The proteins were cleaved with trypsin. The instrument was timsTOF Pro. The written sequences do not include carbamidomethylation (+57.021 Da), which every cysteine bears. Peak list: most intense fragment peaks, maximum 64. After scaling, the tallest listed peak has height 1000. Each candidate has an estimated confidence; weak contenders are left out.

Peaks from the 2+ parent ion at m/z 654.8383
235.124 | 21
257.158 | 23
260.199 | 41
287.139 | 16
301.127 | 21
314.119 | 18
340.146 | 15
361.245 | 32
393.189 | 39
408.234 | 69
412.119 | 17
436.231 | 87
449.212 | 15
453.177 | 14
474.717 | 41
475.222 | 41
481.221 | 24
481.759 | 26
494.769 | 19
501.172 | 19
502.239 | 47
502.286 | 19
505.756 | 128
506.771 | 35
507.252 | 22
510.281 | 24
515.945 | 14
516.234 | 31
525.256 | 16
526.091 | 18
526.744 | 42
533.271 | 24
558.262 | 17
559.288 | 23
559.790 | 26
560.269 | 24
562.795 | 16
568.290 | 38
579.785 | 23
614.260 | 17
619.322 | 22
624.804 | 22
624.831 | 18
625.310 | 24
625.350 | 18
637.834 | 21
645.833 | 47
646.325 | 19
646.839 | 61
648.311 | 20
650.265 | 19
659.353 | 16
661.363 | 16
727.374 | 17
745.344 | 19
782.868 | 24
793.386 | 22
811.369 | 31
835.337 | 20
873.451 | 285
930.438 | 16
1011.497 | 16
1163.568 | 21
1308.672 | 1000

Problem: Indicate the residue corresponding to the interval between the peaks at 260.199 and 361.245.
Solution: Subtraction gives 101.046, which matches the residue mass of threonine (T) (101.048).

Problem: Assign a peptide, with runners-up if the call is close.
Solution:
* ANIHPDYHTIK: high

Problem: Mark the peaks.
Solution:
260.199	y2+ +IK
361.245	y3+ +T
661.363	y5+ +YH
873.451	y7+ +PD
505.756	y8++ +H
619.322	y10++ +NI
436.231	b4+
648.311	b6+ +PD
811.369	b7+ +Y
474.717	b8++ +H
930.438	b8-H2O+
516.234	b9-H2O++
408.234	a4+
645.833	parent-H2O++
646.325	parent-NH3++
1308.672	parent+
614.260	int(PDYHT)
475.222	b8++ iso1

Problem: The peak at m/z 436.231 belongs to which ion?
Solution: The peak at m/z 436.231 is assigned to b4+, which represents the first 4 residues (ANIH), charge 1+.

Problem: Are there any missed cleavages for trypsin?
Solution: No, none.